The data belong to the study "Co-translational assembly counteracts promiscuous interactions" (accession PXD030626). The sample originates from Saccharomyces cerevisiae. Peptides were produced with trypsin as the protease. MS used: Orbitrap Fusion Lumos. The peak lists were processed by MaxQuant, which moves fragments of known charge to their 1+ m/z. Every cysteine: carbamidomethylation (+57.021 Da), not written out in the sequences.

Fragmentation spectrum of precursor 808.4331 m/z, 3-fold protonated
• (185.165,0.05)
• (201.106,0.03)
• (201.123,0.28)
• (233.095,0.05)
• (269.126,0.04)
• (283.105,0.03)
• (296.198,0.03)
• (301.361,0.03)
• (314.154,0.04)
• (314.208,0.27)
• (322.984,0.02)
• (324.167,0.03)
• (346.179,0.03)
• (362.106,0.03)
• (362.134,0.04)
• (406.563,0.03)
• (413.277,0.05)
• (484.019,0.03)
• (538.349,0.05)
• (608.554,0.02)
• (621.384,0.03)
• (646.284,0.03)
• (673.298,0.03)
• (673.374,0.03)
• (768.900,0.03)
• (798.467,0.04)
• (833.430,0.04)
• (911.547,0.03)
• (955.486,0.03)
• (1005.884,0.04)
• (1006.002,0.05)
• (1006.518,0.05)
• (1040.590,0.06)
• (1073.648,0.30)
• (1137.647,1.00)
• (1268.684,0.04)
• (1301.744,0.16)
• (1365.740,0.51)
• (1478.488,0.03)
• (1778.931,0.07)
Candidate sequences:
#1 SILVTMLEGNPMPELLM[+15.9949]HIIR: 99%
Theoretical neutral mass: 2422.2786 Da
Share of listed intensity explained: 85%
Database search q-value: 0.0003
From protein: Coatomer subunit beta (SEC26, P41810)
Location: 46-66
Precursor neutral mass: 2422.277 Da
Residues whose order the peaks leave open: S1-I2, G9-N10, L16-M17, H18-R21
Ion assignments:
• (185.165,0.05) = unassigned
• (201.106,0.03) = unassigned
• (201.123,0.28) = b2
• (233.095,0.05) = internal-TM
• (269.126,0.04) = internal-GNP
• (283.105,0.03) = unassigned
• (296.198,0.03) = b3-H2O
• (301.361,0.03) = unassigned
• (314.154,0.04) = unassigned
• (314.208,0.27) = b3
• (322.984,0.02) = unassigned
• (324.167,0.03) = unassigned
• (346.179,0.03) = internal-TML
• (362.106,0.03) = unassigned
• (362.134,0.04) = unassigned
• (406.563,0.03) = unassigned
• (413.277,0.05) = b4
• (484.019,0.03) = unassigned
• (538.349,0.05) = y4
• (608.554,0.02) = unassigned
• (621.384,0.03) = y5-CH4SO
• (646.284,0.03) = unassigned
• (673.298,0.03) = unassigned
• (673.374,0.03) = unassigned
• (768.900,0.03) = y13^2
• (798.467,0.04) = y6
• (833.430,0.04) = y14^2
• (911.547,0.03) = y7
• (955.486,0.03) = y16^2
• (1005.884,0.04) = unassigned
• (1006.002,0.05) = y17^2
• (1006.518,0.05) = unassigned
• (1040.590,0.06) = y8
• (1073.648,0.30) = y9-CH4SO
• (1137.647,1.00) = y9
• (1268.684,0.04) = y10
• (1301.744,0.16) = y11-CH4SO
• (1365.740,0.51) = y11
• (1478.488,0.03) = unassigned
• (1778.931,0.07) = y15